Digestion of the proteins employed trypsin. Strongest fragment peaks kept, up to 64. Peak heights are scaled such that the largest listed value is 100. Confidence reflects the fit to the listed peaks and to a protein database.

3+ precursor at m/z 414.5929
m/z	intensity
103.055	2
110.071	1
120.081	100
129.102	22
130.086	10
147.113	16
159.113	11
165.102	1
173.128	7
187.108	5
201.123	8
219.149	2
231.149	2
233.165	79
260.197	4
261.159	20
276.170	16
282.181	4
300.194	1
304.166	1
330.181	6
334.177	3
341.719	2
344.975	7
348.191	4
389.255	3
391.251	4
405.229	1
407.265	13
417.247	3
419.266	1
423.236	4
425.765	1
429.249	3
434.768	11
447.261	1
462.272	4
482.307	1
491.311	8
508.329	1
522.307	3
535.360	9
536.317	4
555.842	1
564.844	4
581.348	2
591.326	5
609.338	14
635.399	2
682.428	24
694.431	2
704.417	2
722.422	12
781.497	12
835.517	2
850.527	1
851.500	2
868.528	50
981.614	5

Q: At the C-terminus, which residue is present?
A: Lysine (K)

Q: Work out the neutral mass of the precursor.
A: Take the m/z, subtract 1.00728, multiply what remains by 3, and you get 1240.757 Da.

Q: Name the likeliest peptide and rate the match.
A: {"IFLSVFKFIK": 0.99}

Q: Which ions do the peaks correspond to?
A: 120.081 -> immonium F, 129.102 -> y1-H2O, 130.086 -> y1-NH3, 147.113 -> y1, 159.113 -> internal SV-CO, 173.128 -> internal LS-CO, 187.108 -> internal SV, 201.123 -> internal LS, 233.165 -> a2, 260.197 -> y2, 261.159 -> b2, 276.170 -> internal FK, 330.181 -> internal FLS-H2O, 334.177 -> internal SVF, 341.719 -> y5²⁺, 348.191 -> internal FLS, 389.255 -> y3-H2O, 391.251 -> y6²⁺, 407.265 -> y3, 423.236 -> internal FKF, 425.765 -> y7-H2O²⁺, 434.768 -> y7²⁺, 447.261 -> internal FLSV, 462.272 -> internal SVFK, 482.307 -> y8-H2O²⁺, 491.311 -> y8²⁺, 522.307 -> internal VFKF, 535.360 -> y4, 555.842 -> y9-H2O²⁺, 564.844 -> y9²⁺, 682.428 -> y5, 781.497 -> y6, 851.500 -> y7-NH3, 868.528 -> y7, 981.614 -> y8